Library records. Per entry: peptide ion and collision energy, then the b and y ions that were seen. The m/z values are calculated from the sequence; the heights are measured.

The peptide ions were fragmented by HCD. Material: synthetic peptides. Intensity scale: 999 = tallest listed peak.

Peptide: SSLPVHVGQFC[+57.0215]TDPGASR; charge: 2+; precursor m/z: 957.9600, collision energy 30
175.119: 30 "y1"
262.151: 10 "y2"
288.155: 10 "b3"
385.208: 30 "b4"
484.277: 20 "b5"
487.262: 999 "y5"
602.289: 10 "y6"
621.336: 130 "b6"
716.325: 180 "y13^2"
720.404: 130 "b7"
777.425: 20 "b8"
814.386: 270 "y15^2"
863.368: 40 "y8"
870.928: 50 "y16^2"
905.484: 30 "b9"
1010.436: 40 "y9"
1052.552: 20 "b10"
1138.495: 30 "y10"
1195.516: 310 "y11"
1294.584: 120 "y12"
1428.658: 210 "b13"
1431.643: 60 "y13"
1530.712: 10 "y14"
1627.765: 20 "y15"

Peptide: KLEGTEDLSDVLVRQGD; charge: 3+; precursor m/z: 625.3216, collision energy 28
134.045: 194 "y1"
191.066: 97 "y2"
344.193: 111 "y6^2"
393.727: 69 "y7^2"
475.226: 430 "y4"
487.245: 125 "b9^2"
544.759: 250 "b10^2"
574.294: 999 "y5"
594.293: 125 "b11^2"
687.378: 943 "y6"
773.368: 402 "b7"
778.420: 153 "b14^2"
786.447: 125 "y7"
842.449: 153 "b15^2"
886.452: 222 "b8"
901.474: 208 "y8"
973.484: 83 "b9"
988.506: 139 "y9"
1088.511: 500 "b10"
1187.579: 264 "b11"

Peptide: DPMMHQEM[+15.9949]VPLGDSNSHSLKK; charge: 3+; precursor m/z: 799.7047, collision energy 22
147.113: 91 "y1"
275.208: 45 "y2"
344.127: 182 "b3"
450.749: 227 "y8^2"
475.168: 45 "b4"
508.685: 363 "b8^2"
536.773: 91 "y10^2"
558.220: 272 "b9^2"
606.746: 91 "b10^2"
612.227: 45 "b5"
612.383: 45 "y5"
641.841: 999 "y12^2"
691.375: 91 "y13^2"
829.414: 91 "y15^2"
893.444: 227 "y16^2"
900.490: 91 "y8"
961.973: 500 "y17^2"
1016.363: 136 "b8"
1027.493: 136 "y18^2"
1061.953: 45 "b19^2"
1072.538: 363 "y10"
1093.014: 136 "y19^2"
1115.432: 454 "b9"
1126.001: 227 "b20^2"
1185.622: 136 "y11"
1282.675: 409 "y12"

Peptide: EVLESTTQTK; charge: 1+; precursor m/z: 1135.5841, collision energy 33
229.118: 430 "b2"
248.160: 270 "y2"
342.202: 390 "b3"
376.219: 350 "y3"
471.245: 420 "b4"
477.267: 999 "y4"
558.277: 170 "b5"
578.314: 609 "y5"
659.325: 70 "b6"
665.346: 989 "y6"
760.372: 60 "b7"
794.389: 450 "y7"
888.431: 60 "b8"
907.473: 410 "y8"
989.479: 80 "b9"
1006.542: 110 "y9"

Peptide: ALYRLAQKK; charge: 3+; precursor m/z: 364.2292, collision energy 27
147.113: 100 "y1"
185.128: 60 "b2"
275.208: 40 "y2"
372.248: 20 "y6^2"
453.780: 999 "y7^2"
474.303: 20 "y4"
504.293: 40 "b4"
510.322: 390 "y8^2"
617.377: 10 "b5"

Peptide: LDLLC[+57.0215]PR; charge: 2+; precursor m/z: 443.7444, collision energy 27
175.119: 50 "y1"
229.118: 480 "b2"
272.172: 190 "y2"
273.147: 20 "y4^2"
329.689: 100 "y5^2"
342.202: 210 "b3"
387.202: 20 "y6^2"
432.202: 749 "y3"
455.286: 20 "b4"
545.286: 849 "y4"
658.370: 999 "y5"
773.397: 849 "y6"

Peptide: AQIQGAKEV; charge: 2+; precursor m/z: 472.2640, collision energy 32
118.086: 151 "y1"
200.103: 999 "b2"
247.129: 30 "y2"
313.187: 262 "b3"
316.174: 50 "y6^2"
372.716: 61 "y7^2"
375.224: 404 "y3"
413.725: 10 "b8^2"
441.246: 101 "b4"
446.261: 121 "y4"
503.282: 757 "y5"
569.304: 40 "b6"
631.341: 454 "y6"
697.399: 50 "b7"
744.425: 252 "y7"
826.442: 131 "b8"
872.484: 141 "y8"

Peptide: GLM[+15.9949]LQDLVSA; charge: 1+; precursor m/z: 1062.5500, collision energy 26
171.113: 30 "b2"
318.148: 849 "b3"
431.232: 420 "b4"
559.291: 340 "b5"
632.325: 90 "y6"
674.318: 559 "b6"
745.409: 70 "y7"
787.402: 989 "b7"
886.470: 999 "b8"
892.444: 30 "y8"
973.502: 210 "b9"

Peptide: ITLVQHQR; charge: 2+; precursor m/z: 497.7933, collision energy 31
175.119: 150 "y1"
215.139: 480 "b2"
284.651: 60 "y4^2"
303.178: 200 "y2"
328.223: 80 "b3"
334.185: 250 "y5^2"
390.727: 519 "y6^2"
427.292: 40 "b4"
440.236: 430 "y3"
441.251: 699 "y7^2"
568.295: 959 "y4"
667.363: 969 "y5"
692.409: 20 "b6"
780.448: 999 "y6"
881.495: 519 "y7"

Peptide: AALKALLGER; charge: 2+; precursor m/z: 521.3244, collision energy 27
143.081: 70 "b2"
175.119: 160 "y1"
256.166: 110 "b3"
304.162: 20 "y2"
361.183: 230 "y3"
384.261: 80 "b4"
393.745: 410 "y7^2"
450.287: 450 "y8^2"
455.298: 180 "b5"
474.267: 260 "y4"
485.806: 160 "y9^2"
568.382: 120 "b6"
587.351: 430 "y5"
658.388: 999 "y6"
681.466: 100 "b7"
786.483: 320 "y7"
867.530: 60 "b9"
899.567: 70 "y8"

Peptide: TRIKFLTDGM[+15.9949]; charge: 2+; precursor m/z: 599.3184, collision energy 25
166.053: 666 "y1"
223.075: 666 "y2"
439.149: 666 "y4"
488.285: 999 "b8^2"
499.335: 333 "b4"
759.488: 666 "b6"
975.562: 666 "b8"

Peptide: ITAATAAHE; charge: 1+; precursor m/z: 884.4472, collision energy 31
285.119: 999 "y2"
356.156: 400 "y3"
357.213: 60 "b4"
427.194: 210 "y4"
528.241: 210 "y5"
529.298: 130 "b6"
599.278: 100 "y6"
600.335: 150 "b7"
670.315: 70 "y7"
737.394: 220 "b8"

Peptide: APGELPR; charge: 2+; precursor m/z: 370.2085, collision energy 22
169.097: 70 "b2"
272.172: 20 "y2"
334.690: 999 "y6^2"
355.161: 10 "b4"
385.256: 40 "y3"
514.298: 30 "y4"
571.320: 320 "y5"
668.373: 50 "y6"

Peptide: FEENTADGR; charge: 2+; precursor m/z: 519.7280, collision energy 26
232.140: 200 "y2"
277.118: 719 "b2"
347.167: 130 "y3"
406.161: 120 "b3"
418.204: 230 "y4"
446.194: 40 "y8^2"
621.251: 30 "b5"
633.295: 360 "y6"
762.338: 999 "y7"
891.380: 220 "y8"